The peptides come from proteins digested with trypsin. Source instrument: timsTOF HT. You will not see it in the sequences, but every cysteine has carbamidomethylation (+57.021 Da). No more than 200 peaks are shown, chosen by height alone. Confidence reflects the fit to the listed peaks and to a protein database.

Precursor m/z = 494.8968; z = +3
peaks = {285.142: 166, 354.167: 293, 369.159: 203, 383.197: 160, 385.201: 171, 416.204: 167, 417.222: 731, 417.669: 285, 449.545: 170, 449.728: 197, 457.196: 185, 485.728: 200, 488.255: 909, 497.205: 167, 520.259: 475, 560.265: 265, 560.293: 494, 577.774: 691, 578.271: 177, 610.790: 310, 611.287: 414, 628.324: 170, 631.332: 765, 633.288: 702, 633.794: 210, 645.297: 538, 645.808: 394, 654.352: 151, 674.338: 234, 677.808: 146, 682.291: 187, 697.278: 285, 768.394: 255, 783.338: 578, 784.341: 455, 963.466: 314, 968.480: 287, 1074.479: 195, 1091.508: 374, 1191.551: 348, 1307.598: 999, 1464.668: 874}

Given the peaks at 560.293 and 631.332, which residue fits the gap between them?
The gap amounts to 71.039; the matching residue is alanine (A) at residue mass 71.037.

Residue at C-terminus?
R, arginine.

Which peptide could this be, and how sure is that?
1. QAEDAAEHAAWQR 99%

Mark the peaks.
560.293: y4+; 631.332: y5+; 768.394: y6+; 968.480: y8+; 520.259: y9++; 577.774: y10++; 677.808: y12++; 633.288: y11-H2O++; 497.205: b5-H2O+; 697.278: b7-H2O+; 417.669: b8-H2O++; 578.271: y10++ isotope; 633.794: y11-H2O++ isotope

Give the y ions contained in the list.
y4, y5, y6, y8, y9, y10 and y12.

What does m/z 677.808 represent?
The identity of the m/z 677.808 peak is y12++: the last 12 residues (AEDAAEHAAWQR), charge 2+.

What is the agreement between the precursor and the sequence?
The deviation from the calculated m/z of 494.8955 is +2.6 ppm.